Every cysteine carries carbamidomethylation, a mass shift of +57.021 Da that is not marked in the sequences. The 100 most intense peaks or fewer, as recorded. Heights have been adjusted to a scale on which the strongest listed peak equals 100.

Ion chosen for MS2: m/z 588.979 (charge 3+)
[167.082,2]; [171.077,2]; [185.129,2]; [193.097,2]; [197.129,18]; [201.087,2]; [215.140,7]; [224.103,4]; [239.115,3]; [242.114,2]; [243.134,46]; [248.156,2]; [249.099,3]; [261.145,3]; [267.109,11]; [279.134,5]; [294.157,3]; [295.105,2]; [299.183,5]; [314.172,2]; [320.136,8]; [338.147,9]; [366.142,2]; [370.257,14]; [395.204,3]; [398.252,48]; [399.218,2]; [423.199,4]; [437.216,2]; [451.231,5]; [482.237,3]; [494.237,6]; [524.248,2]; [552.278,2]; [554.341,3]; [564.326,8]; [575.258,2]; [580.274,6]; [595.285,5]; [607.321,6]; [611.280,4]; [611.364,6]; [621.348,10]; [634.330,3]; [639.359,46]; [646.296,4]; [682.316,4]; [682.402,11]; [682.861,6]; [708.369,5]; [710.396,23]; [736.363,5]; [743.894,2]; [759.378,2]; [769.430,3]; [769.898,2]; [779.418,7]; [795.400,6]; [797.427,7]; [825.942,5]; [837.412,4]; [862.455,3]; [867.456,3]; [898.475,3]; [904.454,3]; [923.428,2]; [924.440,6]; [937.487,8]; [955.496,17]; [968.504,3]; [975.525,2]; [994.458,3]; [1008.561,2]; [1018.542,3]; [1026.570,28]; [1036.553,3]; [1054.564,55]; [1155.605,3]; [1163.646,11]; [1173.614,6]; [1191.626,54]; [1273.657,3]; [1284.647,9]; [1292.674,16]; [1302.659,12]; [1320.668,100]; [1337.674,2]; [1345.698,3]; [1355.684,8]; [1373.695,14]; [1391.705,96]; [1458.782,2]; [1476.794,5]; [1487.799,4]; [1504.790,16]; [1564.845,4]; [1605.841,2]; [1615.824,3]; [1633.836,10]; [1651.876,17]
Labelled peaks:
- 185.13: int. AL
- 197.13: int. VP
- 201.09: int. EA
- 224.10: int. PSG-H2O
- 239.12: int. HE-CO
- 242.11: int. PSG
- 243.13: y2-H2O
- 248.16: b5++
- 249.10: int. HE-H2O
- 261.15: y2
- 267.11: int. HE
- 294.16: int. GVH
- 299.18: b3
- 314.17: int. EAL
- 320.14: int. HEA-H2O
- 338.15: int. HEA
- 370.26: a4
- 395.20: int. TGVH
- 398.25: b4
- 399.22: b9++
- 423.20: int. GVHE
- 437.22: int. VHEA
- 451.23: int. HEAL
- 564.33: b6-H2O
- 611.36: a7
- 621.35: b7-H2O
- 639.36: b7
- 682.40: a8
- 710.40: b8
- 743.89: b16-H2O++
- 769.43: a9
- 779.42: b9-H2O
- 797.43: b9
- 867.46: y8
- 898.48: b10
- 937.49: b11-H2O
- 955.50: b11
- 968.50: y9
- 1026.57: a12
- 1036.55: b12-H2O
- 1054.56: b12
- 1173.61: b13-H2O
- 1191.63: b13
- 1292.67: a14
- 1302.66: b14-H2O
- 1320.67: b14
- 1373.70: b15-H2O
- 1391.71: b15
- 1476.79: a16
- 1504.79: b16
- 1605.84: a17
- 1615.82: b17-H2O
- 1633.84: b17
Proposed peptide: RAAVPSGASTGVHEALEL
Confidence in the match: confident
Monoisotopic mass: 1763.9166 Da
Matched intensity: 80%
Cleavages seen: 14 of 17
Source protein: Enolase (enol-1, Q27527)
Taxon: Caenorhabditis elegans
Observed mass: 1763.915 Da
Residues whose order the peaks leave open: R1-A3, S6-G7

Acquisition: In terms of species, the sample is from Caenorhabditis elegans. Cleaved with chymotrypsin.